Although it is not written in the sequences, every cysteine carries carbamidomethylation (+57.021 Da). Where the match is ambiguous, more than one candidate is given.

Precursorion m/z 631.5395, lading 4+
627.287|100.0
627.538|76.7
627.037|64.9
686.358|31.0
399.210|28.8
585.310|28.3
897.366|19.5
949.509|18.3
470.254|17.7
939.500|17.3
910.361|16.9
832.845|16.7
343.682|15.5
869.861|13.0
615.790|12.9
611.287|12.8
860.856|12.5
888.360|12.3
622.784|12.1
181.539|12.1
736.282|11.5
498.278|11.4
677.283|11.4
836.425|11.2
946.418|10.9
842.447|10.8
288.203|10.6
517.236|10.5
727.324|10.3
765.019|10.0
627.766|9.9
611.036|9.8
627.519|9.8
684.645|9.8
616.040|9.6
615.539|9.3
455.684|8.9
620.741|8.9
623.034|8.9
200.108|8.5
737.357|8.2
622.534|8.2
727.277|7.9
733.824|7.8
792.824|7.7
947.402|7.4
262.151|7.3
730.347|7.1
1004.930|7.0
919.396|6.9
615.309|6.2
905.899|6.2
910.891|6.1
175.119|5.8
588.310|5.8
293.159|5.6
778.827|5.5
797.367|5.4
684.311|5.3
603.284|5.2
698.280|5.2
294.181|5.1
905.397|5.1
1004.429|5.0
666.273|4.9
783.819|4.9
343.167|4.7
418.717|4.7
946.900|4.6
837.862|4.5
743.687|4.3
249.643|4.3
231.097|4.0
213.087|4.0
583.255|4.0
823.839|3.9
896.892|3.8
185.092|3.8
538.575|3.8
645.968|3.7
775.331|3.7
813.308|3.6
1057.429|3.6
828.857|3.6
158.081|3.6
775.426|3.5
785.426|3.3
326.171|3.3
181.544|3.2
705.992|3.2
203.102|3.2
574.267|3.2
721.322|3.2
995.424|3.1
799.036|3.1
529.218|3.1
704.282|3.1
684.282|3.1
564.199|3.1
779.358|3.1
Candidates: not identified
Precursor neutral mass: 2522.129 Da

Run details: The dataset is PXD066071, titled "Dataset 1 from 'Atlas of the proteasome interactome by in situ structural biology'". Source species: Homo sapiens. The sample: treatment: in situ SDA crosslinking with UV; fraction: SEC fraction 6. Proteolytic enzyme: trypsin. Spectra from Orbitrap Eclipse.